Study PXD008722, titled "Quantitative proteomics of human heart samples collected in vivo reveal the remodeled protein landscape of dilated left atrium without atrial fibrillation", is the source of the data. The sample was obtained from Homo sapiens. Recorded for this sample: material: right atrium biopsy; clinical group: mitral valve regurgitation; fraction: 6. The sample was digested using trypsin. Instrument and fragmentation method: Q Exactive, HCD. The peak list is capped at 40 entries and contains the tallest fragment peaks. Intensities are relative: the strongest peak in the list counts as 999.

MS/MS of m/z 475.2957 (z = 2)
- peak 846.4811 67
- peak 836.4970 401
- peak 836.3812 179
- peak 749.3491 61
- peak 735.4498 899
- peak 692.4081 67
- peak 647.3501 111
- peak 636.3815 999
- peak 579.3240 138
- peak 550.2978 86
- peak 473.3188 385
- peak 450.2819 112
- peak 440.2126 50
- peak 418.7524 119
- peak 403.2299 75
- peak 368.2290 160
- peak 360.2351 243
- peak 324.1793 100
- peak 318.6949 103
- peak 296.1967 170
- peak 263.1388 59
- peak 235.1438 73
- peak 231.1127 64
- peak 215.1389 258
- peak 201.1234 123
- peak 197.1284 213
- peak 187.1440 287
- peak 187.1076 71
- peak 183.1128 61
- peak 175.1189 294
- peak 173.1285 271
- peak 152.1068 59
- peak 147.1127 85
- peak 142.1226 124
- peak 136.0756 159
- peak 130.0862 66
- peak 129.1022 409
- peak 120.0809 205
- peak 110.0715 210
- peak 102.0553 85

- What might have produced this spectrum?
  LTVYLGKR [very strong]

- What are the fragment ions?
  136.0756  imm(Y)
173.1285  int TV-CO
175.1189  y1
183.1128  int TV-H2O
187.1440  a2
197.1284  b2-H2O
201.1234  int TV
215.1389  b2
235.1438  int VY-CO
263.1388  int VY
296.1967  b3-H2O
318.6949  y5²⁺
360.2351  y3
368.2290  y6²⁺
418.7524  y7²⁺
473.3188  y4
636.3815  y5
735.4498  y6
836.4970  y7

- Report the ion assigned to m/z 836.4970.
  The ion y7 accounts for m/z 836.4970: the last 7 residues (TVYLGKR), charge 1+.